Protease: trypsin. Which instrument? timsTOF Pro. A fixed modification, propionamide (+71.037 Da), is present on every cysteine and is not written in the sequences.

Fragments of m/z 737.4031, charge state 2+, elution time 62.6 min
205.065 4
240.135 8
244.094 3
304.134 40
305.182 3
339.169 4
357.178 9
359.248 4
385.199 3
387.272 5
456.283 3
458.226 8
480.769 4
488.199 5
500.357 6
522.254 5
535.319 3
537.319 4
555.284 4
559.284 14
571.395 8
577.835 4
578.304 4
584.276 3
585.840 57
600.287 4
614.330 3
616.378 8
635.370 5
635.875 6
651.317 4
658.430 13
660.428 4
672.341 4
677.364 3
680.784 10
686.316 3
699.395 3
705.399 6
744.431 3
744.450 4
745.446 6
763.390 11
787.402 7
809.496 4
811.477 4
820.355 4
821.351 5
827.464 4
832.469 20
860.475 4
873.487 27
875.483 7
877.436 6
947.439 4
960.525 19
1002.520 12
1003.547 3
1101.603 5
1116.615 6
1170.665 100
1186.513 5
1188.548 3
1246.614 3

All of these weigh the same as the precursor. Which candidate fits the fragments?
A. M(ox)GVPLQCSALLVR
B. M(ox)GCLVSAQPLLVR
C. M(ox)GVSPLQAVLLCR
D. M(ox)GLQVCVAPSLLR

Candidate A: M(ox)GVPLQCSALLVR.

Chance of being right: 0.99
Peak assignments:
- y3, 387.272
- y4, 500.357
- y5, 571.395
- y6, 658.430
- y7, 832.469
- y8, 960.525
- y8++, 480.769
- y9++, 537.319
- y10, 1170.665
- y10++, 585.840
- y11++, 635.370
- b2, 205.065
- b3, 304.134
- b3-CH4SO, 240.135
- p-CH4SO++, 705.399
- PLQCS internal, 600.287
- y11++ 13C, 635.875